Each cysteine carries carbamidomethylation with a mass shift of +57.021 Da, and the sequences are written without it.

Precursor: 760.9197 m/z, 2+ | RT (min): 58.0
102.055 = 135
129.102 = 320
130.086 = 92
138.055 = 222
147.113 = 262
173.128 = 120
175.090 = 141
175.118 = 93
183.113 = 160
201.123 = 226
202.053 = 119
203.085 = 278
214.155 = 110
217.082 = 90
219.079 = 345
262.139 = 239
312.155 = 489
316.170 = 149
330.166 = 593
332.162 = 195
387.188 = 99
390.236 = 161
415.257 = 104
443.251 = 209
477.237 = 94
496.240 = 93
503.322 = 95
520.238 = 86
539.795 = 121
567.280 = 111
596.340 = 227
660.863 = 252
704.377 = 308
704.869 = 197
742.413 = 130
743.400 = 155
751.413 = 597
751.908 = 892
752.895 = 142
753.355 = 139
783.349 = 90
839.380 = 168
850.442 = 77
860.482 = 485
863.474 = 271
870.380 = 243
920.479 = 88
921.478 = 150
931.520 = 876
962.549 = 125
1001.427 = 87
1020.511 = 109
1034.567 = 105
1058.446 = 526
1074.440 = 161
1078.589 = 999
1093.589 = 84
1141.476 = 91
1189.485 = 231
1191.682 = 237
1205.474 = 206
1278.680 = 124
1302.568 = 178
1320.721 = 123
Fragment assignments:
y1 +K: 147.113
y2 +D: 262.139
y3 +K: 390.236
y4 +L: 503.322
y7 +TQQ: 860.482
y8 +A: 931.520
y9 +F: 1078.589
y9^2+: 539.795
y10 +L: 1191.682
y10^2+: 596.340
y11 +E: 1320.721
y11^2+: 660.863
y12^2+ +S: 704.377
b2 +LS: 201.123
b3 +E: 330.166
b4 +L: 443.251
y1-H2O: 129.102
y1-NH3: 130.086
y6-NH3: 742.413
b2-H2O: 183.113
b3-H2O: 312.155
a2: 173.128
a4: 415.257
p-H2O^2+: 751.908
int SE: 217.082
int SELF: 477.237
immonium E: 102.055
Assignment: LSELFATQQLKDK - 99%
Mods: none; Chemical formula: C68H113N17O22; Calculated monoisotopic mass: 1519.8246 Da
Likely co-fragmented peptide: AM[Oxidation]IMGMSSEAGYEK/2 at m/z 760.83, with b2 219.079, b3 332.162, y4 496.240, y5 567.280, y7 783.349, y8 870.380, y9 1001.427, y10 1058.446, y11 1189.485, y12 1302.568

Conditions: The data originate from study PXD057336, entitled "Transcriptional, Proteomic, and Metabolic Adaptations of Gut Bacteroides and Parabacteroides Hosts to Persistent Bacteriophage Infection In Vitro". Enzyme: trypsin. Note that the data were acquired on Orbitrap Exploris 480 with HCD fragmentation.